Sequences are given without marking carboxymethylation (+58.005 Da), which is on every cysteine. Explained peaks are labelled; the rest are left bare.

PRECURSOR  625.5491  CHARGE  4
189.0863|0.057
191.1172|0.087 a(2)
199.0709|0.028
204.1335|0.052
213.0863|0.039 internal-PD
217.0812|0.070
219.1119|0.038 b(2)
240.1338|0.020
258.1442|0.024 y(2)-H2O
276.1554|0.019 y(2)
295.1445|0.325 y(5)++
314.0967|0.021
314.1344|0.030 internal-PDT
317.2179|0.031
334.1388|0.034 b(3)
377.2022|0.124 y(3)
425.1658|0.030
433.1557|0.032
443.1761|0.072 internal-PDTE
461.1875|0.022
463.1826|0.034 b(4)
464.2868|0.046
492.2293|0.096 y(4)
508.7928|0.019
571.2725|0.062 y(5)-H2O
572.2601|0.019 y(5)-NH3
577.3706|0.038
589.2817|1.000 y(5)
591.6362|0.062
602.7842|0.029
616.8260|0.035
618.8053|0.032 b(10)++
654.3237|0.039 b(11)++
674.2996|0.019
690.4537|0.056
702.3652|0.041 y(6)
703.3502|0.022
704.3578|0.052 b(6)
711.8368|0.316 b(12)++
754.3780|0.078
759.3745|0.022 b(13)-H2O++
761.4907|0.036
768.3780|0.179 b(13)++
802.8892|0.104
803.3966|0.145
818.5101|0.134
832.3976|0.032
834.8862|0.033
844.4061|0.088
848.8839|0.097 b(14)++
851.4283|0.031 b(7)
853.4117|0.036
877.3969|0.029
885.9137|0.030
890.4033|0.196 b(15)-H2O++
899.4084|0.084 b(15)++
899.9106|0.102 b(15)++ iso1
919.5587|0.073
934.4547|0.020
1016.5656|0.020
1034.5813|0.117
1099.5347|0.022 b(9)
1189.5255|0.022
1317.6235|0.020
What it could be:
#1 AFDEKLFTFHADICTLPDTEK (0.99)
Modifications: only the fixed ones; Mass error: -0.1 ppm; Share of listed intensity explained: 65%; Source protein: Albumin (ALB, P02769); Residues: 524-544; Observed mass: 2498.167 Da
Apparently also in the isolation window: DTDTGALLFIGK (2+), giving y(2) 204.1335, b(2) 217.0812, y(3) 317.2179, b(4) 433.1557, y(4) 464.2868, y(5) 577.3706, b(7) 674.2996, y(6) 690.4537, y(7) 761.4907, y(8) 818.5101, y(9) 919.5587, b(9) 934.4547, y(10) 1034.5813

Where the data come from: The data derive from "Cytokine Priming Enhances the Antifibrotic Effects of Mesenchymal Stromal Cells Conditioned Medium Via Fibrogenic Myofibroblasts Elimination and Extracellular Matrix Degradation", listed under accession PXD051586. Species: Homo sapiens. Sample conditions: strain: adipose-derived mesenchymal stromal cells; material: conditioned medium; treatment: none (resting); extract: proteins retained on 3 kDa filter. Digestion of the proteins employed trypsin. MS/MS acquired on Orbitrap Fusion.